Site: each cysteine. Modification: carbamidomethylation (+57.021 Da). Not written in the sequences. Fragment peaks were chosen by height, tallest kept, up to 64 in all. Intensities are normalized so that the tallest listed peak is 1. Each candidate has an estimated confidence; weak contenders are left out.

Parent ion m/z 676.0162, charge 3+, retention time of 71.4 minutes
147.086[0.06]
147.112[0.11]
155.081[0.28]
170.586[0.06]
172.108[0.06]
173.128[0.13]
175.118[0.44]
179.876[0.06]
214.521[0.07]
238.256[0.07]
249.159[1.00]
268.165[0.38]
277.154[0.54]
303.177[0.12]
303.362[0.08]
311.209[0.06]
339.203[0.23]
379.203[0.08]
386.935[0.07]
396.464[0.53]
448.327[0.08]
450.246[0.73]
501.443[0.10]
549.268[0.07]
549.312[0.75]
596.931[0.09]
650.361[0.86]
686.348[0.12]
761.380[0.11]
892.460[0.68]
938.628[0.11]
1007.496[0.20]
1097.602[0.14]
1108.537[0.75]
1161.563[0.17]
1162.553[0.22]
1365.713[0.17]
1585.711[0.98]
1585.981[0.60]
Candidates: {"LYVGFPGLATDNQTVFQR": "99%"}
Monoisotopic mass: 2025.0320 Da
Precursor mass error: -2.6 ppm
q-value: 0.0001
Protein match: Proteasome subunit beta (G4LUJ6)
Species: Schistosoma mansoni
Neutral mass: 2025.027 Da
Residues the ladder does not order: L1-Y2, V3-A9, N12-Q13
Fragment assignments:
147.086[0.06] <?>
147.112[0.11] <?>
155.081[0.28] <internal PG>
170.586[0.06] <?>
172.108[0.06] <?>
173.128[0.13] <?>
175.118[0.44] <y1>
179.876[0.06] <?>
214.521[0.07] <?>
238.256[0.07] <?>
249.159[1.00] <a2>
268.165[0.38] <internal PGL>
277.154[0.54] <b2>
303.177[0.12] <y2>
303.362[0.08] <?>
311.209[0.06] <?>
339.203[0.23] <internal PGLA>
379.203[0.08] <?>
386.935[0.07] <?>
396.464[0.53] <?>
448.327[0.08] <?>
450.246[0.73] <y3>
501.443[0.10] <?>
549.268[0.07] <?>
549.312[0.75] <y4>
596.931[0.09] <?>
650.361[0.86] <y5>
686.348[0.12] <?>
761.380[0.11] <?>
892.460[0.68] <y7>
938.628[0.11] <?>
1007.496[0.20] <y8>
1097.602[0.14] <?>
1108.537[0.75] <y9>
1161.563[0.17] <y10-18>
1162.553[0.22] <y10-17>
1365.713[0.17] <?>
1585.711[0.98] <?>
1585.981[0.60] <?>

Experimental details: This one is from Schistosoma mansoni. Sample conditions: material: esophageal fragment of adult worm; time: adult, 45 days after mouse infection. The sample was digested using trypsin. Instrument for these spectra: Q Exactive HF.